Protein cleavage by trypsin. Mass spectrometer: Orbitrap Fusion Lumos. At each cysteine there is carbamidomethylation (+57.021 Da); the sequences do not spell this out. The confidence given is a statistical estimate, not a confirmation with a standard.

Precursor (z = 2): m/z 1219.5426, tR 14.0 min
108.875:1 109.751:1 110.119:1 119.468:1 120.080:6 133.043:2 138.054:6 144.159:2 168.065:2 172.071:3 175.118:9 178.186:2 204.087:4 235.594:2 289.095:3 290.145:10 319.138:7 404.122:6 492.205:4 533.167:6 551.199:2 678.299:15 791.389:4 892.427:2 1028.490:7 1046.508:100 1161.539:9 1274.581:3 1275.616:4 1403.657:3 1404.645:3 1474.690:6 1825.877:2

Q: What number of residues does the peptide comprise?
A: Number of residues: 22.

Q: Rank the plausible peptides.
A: NGFCQDELAELDPGTISVSDDR - 99%

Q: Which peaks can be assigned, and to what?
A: 175.118 y1+, 290.145 y2+, 492.205 y4+, 678.299 y6+, 791.389 y7+, 892.427 y8+, 1046.508 y10+, 1161.539 y11+, 1403.657 y13+, 1474.690 y14+, 172.071 b2+, 319.138 b3+, 1028.490 y10-H2O+, 289.095 int CQ, 404.122 int CQD, 533.167 int CQDE, 120.080 imm(F), 133.043 imm(C(cam))

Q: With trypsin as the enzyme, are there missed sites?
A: Missed sites: 0.

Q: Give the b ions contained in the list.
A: b2 and b3.